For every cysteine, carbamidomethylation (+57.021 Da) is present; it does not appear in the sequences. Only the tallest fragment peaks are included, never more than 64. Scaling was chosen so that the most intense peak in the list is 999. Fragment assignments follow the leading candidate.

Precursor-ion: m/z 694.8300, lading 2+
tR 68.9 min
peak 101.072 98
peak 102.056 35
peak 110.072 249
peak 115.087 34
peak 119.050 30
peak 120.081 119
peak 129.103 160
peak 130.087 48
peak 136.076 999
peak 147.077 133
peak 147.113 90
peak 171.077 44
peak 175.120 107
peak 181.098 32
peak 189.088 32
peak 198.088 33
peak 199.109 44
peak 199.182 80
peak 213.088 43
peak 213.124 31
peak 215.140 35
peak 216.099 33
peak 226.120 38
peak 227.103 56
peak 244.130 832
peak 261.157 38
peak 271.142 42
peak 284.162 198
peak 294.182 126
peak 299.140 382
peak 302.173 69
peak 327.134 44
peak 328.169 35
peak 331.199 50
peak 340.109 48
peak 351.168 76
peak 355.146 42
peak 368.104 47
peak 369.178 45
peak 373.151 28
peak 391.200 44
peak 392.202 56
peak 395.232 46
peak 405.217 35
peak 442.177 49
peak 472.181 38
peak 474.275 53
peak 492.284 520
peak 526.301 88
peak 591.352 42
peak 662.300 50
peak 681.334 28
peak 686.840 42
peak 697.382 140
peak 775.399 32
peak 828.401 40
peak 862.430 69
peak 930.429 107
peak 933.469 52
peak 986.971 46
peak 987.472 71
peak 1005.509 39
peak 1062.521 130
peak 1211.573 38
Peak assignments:
* 147.113 = y1
* 294.182 = y2
* 395.232 = y3
* 492.284 = y4
* 591.352 = y5
* 1005.509 = y9
* 1062.521 = y10
* 327.134 = b2
* 129.103 = y1-H2O
* 130.087 = y1-NH3
* 474.275 = y4-H2O
* 299.140 = a2
* 181.098 = int(PT-H2O)
* 199.109 = int(PT)
* 120.081 = imm(F)
* 136.076 = imm(Y)
Putative peptide: YYGDNNAVPTFK
Certainty: 99%
Alternatives: n/a
Error: +3.3 ppm | Matched intensity: 44% | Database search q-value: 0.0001 | Species: Candida albicans | Observed mass: 1387.645 Da

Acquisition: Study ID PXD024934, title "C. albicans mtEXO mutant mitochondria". The sample was sourced from Candida albicans. Sample details: material: isolated mitochondria; extract: FASP trypsin digest. Proteins were cut into peptides with trypsin. How were the spectra acquired? On LTQ Orbitrap Elite, using HCD.